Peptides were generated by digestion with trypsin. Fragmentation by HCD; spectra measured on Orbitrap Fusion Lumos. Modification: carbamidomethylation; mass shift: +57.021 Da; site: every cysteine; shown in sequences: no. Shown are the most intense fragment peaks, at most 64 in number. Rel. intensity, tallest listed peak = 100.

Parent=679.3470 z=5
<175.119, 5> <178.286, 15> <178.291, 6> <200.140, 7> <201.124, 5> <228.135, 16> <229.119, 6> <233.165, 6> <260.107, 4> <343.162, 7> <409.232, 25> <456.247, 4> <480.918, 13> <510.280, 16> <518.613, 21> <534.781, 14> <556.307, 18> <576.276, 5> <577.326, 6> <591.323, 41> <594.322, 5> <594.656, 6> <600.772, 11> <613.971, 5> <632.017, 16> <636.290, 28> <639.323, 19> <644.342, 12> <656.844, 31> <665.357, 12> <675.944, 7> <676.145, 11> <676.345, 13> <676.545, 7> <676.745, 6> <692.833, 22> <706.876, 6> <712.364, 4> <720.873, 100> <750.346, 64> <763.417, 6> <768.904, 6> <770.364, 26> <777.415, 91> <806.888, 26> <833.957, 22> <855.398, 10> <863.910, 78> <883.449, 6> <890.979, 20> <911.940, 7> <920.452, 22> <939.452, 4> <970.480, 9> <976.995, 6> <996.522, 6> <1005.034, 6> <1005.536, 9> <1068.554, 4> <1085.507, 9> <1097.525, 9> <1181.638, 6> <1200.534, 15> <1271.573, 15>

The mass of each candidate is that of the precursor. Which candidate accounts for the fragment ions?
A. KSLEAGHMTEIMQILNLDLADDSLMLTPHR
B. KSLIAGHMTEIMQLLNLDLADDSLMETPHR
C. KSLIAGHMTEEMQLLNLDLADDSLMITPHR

Answer: B

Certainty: 0.99
Annotation:
y1: 175.12
internal LN-CO: 200.14
internal SL: 201.12
internal LN: 228.14
internal LD: 229.12
internal MQ: 260.11
internal NLD: 343.16
y3: 409.23
internal LNLD: 456.25
b13+++: 480.92
y4: 510.28
b14+++: 518.61
b10++: 534.78
b15+++: 556.31
y15+++: 576.28
b11++: 591.32
b16+++: 594.32
b16+++ isotope: 594.66
y10++: 600.77
y16+++: 613.97
b17+++: 632.02
y11++: 636.29
y5: 639.32
b12++: 656.84
precursor-NH3^5: 675.94
precursor-NH3^5 isotope: 676.15
precursor-NH3^5 2nd isotope: 676.35
precursor-NH3^5 3rd isotope: 676.55
y12++: 692.83
b13-NH3++: 712.36
b13++: 720.87
y13++: 750.35
b14-NH3++: 768.90
y6: 770.36
b14++: 777.42
y14++: 806.89
b15++: 833.96
y15-NH3++: 855.40
y15++: 863.91
y7: 883.45
b16++: 890.98
y16-NH3++: 911.94
y16++: 920.45
y8: 970.48
y17++: 977.00
b18-NH3++: 996.52
b18++: 1005.03
b18++ isotope: 1005.54
b10: 1068.55
y9: 1085.51
b11: 1181.64
y10: 1200.53
y11: 1271.57